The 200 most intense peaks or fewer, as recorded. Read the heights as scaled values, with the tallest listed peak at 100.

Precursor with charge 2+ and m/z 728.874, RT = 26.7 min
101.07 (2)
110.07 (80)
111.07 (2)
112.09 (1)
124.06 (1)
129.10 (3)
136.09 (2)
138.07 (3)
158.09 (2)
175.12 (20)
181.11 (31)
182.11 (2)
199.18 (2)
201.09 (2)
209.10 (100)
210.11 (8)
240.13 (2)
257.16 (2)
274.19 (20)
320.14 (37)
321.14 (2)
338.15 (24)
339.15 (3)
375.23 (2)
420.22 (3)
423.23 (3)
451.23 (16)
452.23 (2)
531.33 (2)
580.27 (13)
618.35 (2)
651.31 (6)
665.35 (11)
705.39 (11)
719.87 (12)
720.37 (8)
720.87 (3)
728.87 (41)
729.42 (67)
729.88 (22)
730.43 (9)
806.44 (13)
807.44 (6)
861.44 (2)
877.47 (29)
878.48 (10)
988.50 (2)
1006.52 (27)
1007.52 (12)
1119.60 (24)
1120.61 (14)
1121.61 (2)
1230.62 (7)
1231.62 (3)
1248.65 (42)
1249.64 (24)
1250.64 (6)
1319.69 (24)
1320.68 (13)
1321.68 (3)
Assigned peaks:
ion	m/z
y1	175.12
y2	274.19
y3	375.23
y5	531.33
y6	618.35
y7	705.39
y8	806.44
y9	877.47
y10	1006.52
y11	1119.60
y12	1248.65
y13	1319.69
b2	209.10
b3	338.15
b4	451.23
b5	580.27
b6	651.31
y1-NH3	158.09
y2-NH3	257.16
y10-H2O	988.50
y12-H2O	1230.62
b3-H2O	320.14
a2	181.11
a4	423.23
prec-H2O(2+)	719.87
prec(2+)	728.87
internal AE	201.09
imm H	110.07
imm R-NH3	112.09
imm H 13C	111.07
a2 13C	182.11
b2 13C	210.11
b3-H2O 13C	321.14
b3 13C	339.15
b4 13C	452.23
prec-H2O(2+) 13C	720.37
prec-H2O(2+) 13C2	720.87
y8 13C	807.44
y9 13C	878.48
y10 13C	1007.52
y11 13C	1120.61
y11 13C2	1121.61
y12-H2O 13C	1231.62
y12 13C	1249.64
y12 13C2	1250.64
Call: HAELEATSSGVTVR 0.99
Chemical formula: C60H101N19O23
Source protein: FHA domain/tetratricopeptide repeat protein (MXAN_3108, Q1D7R2)
Measured neutral mass: 1455.733 Da
Stretches of unproven order: G10-V11

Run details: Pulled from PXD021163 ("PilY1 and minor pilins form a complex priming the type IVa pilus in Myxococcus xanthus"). organism=Myxococcus xanthus DK 1622. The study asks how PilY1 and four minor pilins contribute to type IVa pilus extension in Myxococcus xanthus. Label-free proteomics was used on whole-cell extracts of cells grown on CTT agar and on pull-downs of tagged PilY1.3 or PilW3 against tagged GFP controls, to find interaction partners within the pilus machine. Protein digestion was performed with trypsin. Instrument: Q Exactive.